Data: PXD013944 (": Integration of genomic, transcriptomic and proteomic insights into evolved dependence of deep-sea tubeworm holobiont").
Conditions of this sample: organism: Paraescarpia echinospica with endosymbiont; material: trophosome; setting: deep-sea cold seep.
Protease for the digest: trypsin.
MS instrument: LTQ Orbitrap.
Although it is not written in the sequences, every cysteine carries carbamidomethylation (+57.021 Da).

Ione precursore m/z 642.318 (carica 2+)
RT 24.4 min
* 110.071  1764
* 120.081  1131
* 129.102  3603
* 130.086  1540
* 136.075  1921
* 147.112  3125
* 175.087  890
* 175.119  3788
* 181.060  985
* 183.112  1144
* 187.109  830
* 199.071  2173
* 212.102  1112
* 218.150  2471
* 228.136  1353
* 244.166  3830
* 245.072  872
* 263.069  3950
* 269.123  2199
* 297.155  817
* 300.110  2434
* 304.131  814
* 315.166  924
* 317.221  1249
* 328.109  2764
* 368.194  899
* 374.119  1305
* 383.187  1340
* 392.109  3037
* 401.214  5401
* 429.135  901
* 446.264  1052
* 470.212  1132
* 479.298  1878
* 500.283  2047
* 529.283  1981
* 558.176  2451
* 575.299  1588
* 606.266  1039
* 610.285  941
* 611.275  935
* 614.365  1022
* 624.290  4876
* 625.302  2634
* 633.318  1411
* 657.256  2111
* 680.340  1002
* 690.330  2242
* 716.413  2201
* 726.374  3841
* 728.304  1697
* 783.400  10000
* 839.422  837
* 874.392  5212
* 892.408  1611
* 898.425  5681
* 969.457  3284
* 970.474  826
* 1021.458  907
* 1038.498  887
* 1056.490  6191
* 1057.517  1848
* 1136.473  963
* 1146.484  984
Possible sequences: {"GAVSADGPEVPER": "very high, 99%"}
PTMs: none
Explained intensity: 32%
Cleavages seen: 8 of 12
Precursor neutral mass: 1282.621 Da
Order not shown by the fragments: G1-V3, P8-E9, P11-E12
Interpreted peaks: 175.119 y1; 228.136 b3; 297.155 b4-H2O; 315.166 b4; 368.194 b5-H2O; 401.214 y3; 500.283 y4; 726.374 y6; 783.400 y7; 898.425 y8; 969.457 y9; 1056.490 y10